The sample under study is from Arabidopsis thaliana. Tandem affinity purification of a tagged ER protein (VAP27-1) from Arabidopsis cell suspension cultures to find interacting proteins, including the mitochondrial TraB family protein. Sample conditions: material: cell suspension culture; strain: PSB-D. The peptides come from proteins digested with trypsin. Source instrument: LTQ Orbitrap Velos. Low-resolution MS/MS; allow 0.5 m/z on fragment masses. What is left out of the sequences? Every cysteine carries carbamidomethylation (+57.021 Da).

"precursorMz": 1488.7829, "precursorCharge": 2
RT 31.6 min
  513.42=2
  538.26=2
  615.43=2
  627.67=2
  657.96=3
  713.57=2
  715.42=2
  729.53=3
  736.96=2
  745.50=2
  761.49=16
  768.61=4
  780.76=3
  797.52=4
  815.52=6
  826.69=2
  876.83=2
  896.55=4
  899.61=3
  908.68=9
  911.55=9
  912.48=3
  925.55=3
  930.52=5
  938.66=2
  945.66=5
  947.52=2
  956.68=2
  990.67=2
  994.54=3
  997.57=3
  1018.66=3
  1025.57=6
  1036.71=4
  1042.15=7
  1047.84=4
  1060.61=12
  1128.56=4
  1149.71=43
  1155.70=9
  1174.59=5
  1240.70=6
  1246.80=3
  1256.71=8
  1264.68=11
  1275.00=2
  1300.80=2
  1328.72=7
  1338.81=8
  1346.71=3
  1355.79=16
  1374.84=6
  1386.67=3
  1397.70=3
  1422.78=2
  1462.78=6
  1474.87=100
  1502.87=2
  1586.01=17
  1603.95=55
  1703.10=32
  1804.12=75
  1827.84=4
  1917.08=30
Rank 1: DLIGMSNSELLTVEPLDLQFPFELKK
Confidence: 45%
Other possibilities: DLIGMSNSELITVEPLDLQFPFELKK (45%)
Precursor neutral mass: 2975.551 Da
Matched peaks (first sequence): [(713.57, "b7-H2O"), (761.49, "y6"), (908.68, "y7"), (930.52, "b9-NH3"), (947.52, "b9"), (1018.66, "y8-H2O"), (1036.71, "y8"), (1060.61, "b10"), (1149.71, "y9"), (1155.70, "b11-H2O"), (1256.71, "b12-H2O"), (1264.68, "y10"), (1355.79, "b13-H2O"), (1374.84, "y24²⁺"), (1474.87, "y12"), (1502.87, "b14"), (1586.01, "y13-H2O"), (1603.95, "y13"), (1703.10, "y14"), (1804.12, "y15"), (1827.84, "b17"), (1917.08, "y16")]